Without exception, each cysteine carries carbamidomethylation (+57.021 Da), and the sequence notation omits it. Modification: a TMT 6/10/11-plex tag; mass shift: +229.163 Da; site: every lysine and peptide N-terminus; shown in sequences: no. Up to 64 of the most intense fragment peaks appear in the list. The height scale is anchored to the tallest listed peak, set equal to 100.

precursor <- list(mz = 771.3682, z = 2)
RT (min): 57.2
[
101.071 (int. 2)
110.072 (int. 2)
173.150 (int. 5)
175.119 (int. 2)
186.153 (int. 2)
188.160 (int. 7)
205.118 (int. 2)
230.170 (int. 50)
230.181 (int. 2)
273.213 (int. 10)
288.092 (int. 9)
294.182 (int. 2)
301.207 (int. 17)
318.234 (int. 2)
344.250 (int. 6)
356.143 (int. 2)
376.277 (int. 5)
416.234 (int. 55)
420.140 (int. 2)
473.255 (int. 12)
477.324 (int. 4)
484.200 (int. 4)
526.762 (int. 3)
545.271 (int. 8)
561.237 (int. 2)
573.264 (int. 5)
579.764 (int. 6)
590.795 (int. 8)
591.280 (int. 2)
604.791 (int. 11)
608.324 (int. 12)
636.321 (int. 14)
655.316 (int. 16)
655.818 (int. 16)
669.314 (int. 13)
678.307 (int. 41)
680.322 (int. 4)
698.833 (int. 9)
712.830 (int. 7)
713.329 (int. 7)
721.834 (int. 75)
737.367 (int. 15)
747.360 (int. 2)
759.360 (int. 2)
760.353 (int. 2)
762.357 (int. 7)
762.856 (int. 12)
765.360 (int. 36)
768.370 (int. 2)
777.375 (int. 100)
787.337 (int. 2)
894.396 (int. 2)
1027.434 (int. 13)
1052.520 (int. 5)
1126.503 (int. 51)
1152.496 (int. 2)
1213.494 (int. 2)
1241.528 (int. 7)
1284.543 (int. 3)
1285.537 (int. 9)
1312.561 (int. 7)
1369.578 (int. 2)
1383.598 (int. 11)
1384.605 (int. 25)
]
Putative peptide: ADGYEPPVQESV + a sodium ion in place of a proton (+21.982 Da) (site open)
Estimated confidence: 90%
Other possibilities: none in contention
Peak annotations: immonium Q (101.071); y2 (205.118); intact tag (230.170); a1 (273.213); int. PPV (294.182); b1 (301.207); y3 (356.143); b2 (416.234); b3 (473.255); y4 (484.200); int. PPVQE[+21.9819] (573.264); a4 (608.324); b4 (636.321); y6 (680.322); a5 (737.367); y7-18 (759.360); y7-17 (760.353); precursor-18^2 (762.357); precursor-17^2 (762.856); b5 (765.360); y7 (777.375); y10 (1126.503); y11 (1241.528)

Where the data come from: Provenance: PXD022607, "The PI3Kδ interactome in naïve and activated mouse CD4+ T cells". The sample is from Mus musculus. Digested with trypsin. The instrument in this experiment was Q Exactive Plus; ions were fragmented by HCD.